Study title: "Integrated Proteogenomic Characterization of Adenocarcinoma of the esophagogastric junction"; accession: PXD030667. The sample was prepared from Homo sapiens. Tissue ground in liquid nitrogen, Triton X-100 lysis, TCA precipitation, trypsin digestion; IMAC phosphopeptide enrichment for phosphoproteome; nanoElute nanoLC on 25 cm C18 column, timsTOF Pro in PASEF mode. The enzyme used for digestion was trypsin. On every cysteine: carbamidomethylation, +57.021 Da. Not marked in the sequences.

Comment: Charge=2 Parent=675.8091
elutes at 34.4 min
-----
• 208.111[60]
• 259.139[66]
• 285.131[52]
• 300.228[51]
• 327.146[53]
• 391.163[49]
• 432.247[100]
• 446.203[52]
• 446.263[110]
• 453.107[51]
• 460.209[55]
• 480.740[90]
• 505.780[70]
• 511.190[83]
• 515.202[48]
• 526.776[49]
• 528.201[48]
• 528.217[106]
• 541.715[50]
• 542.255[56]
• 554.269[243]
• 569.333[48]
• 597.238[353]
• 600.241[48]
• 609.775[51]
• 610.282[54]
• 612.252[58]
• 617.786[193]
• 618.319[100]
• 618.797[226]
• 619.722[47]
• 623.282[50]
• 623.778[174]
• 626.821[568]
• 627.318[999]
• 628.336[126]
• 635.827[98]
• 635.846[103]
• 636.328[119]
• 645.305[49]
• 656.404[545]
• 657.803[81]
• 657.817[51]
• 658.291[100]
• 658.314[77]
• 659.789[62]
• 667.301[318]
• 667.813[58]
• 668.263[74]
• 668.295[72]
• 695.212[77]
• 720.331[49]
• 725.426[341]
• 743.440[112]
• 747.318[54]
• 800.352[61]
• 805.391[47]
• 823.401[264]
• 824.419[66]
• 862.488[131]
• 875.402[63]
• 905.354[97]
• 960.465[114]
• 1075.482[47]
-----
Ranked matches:
1. NEFHS[+79.9663]PIGLTR 0.99
Modified residues: phosphorylation on S5
Elemental formula: C56H88N17O20P
Theoretical neutral mass: 1349.6129 Da
Protein: Myocyte-specific enhancer factor 2C (MEF2C, Q06413)
Measured neutral mass: 1349.604 Da
Order not shown by the fragments: P6-I7, G8-L9, T10-R11
Peaks accounted for:
-----
• 208.111[60] (?)
• 259.139[66] (y2-NH3+)
• 285.131[52] (?)
• 300.228[51] (?)
• 327.146[53] (?)
• 391.163[49] (b3+)
• 432.247[100] (?)
• 446.203[52] (?)
• 446.263[110] (y4+)
• 453.107[51] (?)
• 460.209[55] (?)
• 480.740[90] (y8++)
• 505.780[70] (?)
• 511.190[83] (b4-NH3+)
• 515.202[48] (internal-HS[+79.9663]PI)
• 526.776[49] (?)
• 528.201[48] (?)
• 528.217[106] (b4+)
• 541.715[50] (?)
• 542.255[56] (?)
• 554.269[243] (y9++)
• 569.333[48] (?)
• 597.238[353] (b5-H3PO4+)
• 600.241[48] (?)
• 609.775[51] (y10-H2O++)
• 610.282[54] (y10-NH3++)
• 612.252[58] (?)
• 617.786[193] (?)
• 618.319[100] (?)
• 618.797[226] (y10++)
• 619.722[47] (?)
• 623.282[50] (?)
• 623.778[174] (?)
• 626.821[568] (prec-H3PO4++)
• 627.318[999] (?)
• 628.336[126] (?)
• 635.827[98] (?)
• 635.846[103] (?)
• 636.328[119] (?)
• 645.305[49] (?)
• 656.404[545] (y6+)
• 657.803[81] (?)
• 657.817[51] (?)
• 658.291[100] (?)
• 658.314[77] (?)
• 659.789[62] (?)
• 667.301[318] (prec-NH3++)
• 667.813[58] (?)
• 668.263[74] (?)
• 668.295[72] (?)
• 695.212[77] (b5+)
• 720.331[49] (?)
• 725.426[341] (y7-H3PO4+)
• 743.440[112] (?)
• 747.318[54] (?)
• 800.352[61] (?)
• 805.391[47] (y7-H2O+)
• 823.401[264] (y7+)
• 824.419[66] (?)
• 862.488[131] (y8-H3PO4+)
• 875.402[63] (?)
• 905.354[97] (b7+)
• 960.465[114] (y8+)
• 1075.482[47] (b9+)
-----